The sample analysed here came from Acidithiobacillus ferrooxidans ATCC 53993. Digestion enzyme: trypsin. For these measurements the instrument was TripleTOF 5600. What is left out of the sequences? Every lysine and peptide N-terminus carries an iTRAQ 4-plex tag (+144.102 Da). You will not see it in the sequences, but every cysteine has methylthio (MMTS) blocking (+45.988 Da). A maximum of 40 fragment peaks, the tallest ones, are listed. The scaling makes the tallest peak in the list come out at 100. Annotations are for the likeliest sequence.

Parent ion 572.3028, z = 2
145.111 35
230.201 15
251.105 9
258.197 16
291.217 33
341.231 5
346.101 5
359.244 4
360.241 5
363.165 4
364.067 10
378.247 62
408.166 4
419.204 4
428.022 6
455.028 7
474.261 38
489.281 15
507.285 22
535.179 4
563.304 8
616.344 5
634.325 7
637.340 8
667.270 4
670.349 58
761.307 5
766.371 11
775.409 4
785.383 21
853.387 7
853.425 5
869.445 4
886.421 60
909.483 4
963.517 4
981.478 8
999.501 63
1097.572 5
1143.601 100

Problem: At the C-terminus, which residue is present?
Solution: Residue: lysine (K).

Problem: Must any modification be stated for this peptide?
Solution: No modification to report.

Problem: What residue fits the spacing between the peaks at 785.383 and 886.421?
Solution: Delta = 101.038; match: threonine (T) (residue mass 101.048).

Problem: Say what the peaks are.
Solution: 291.217 y1; 378.247 y2; 507.285 y3; 670.349 y4; 785.383 y5; 886.421 y6; 258.197 b1; 359.244 b2; 474.261 b3; 637.340 b4; 766.371 b5; 360.241 y2-H2O; 489.281 y3-H2O; 341.231 b2-H2O; 230.201 a1; 563.304 prec-H2O^2+; 145.111 whole tag

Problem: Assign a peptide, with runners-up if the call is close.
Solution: LTDYESK (high, 99%)

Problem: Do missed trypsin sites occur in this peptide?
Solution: Zero missed sites.

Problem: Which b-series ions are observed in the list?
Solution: b1, b2, b3, b4 and b5.

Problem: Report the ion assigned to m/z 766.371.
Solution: m/z 766.371 is assigned as b5, that is, the first 5 residues (LTDYE), charge 1+.

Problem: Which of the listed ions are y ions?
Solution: y1, y2, y3, y4, y5 and y6.